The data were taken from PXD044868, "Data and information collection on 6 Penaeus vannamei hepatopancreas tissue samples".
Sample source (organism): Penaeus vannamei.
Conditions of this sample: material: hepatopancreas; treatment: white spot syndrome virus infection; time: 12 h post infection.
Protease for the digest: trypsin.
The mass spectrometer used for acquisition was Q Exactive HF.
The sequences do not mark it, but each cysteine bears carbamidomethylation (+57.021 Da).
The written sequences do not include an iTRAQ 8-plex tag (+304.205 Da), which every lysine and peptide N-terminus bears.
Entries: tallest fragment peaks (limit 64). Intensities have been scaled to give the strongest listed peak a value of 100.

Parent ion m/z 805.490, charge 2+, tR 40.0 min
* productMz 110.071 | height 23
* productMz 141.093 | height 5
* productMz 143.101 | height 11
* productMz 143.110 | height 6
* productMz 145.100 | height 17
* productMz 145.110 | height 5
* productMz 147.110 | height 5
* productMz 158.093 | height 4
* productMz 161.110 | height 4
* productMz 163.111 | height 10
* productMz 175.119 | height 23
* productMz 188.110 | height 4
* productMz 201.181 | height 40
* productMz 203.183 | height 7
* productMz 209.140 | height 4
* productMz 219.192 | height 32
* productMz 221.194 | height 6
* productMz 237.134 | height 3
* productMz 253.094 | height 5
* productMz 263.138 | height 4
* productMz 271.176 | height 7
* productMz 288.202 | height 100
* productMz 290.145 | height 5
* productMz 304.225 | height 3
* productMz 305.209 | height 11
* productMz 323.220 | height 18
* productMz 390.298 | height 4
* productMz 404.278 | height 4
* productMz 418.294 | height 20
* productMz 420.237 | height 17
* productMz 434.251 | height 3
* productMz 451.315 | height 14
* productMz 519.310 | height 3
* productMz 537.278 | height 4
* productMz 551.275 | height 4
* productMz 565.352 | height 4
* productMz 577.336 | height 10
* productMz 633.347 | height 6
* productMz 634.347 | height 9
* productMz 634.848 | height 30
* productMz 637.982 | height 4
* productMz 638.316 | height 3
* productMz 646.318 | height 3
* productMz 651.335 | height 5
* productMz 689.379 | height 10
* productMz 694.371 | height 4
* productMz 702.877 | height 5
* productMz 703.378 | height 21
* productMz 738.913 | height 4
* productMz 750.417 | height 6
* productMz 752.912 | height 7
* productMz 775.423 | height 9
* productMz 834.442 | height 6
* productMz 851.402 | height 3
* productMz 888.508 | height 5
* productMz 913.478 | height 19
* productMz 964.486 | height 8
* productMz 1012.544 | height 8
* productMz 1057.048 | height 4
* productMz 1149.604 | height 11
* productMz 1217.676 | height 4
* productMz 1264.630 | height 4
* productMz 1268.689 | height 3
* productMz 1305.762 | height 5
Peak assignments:
451.315: y1 +K
420.237: b1 +D
519.310: b2 +V
633.347: b3 +N
775.423: b5 +AA
888.508: b6 +I
305.209: whole tag
Putative peptide: DVNAAIASIK, 90%
Precursor neutral mass: 1608.965 Da; Order not shown by the fragments: A7-I9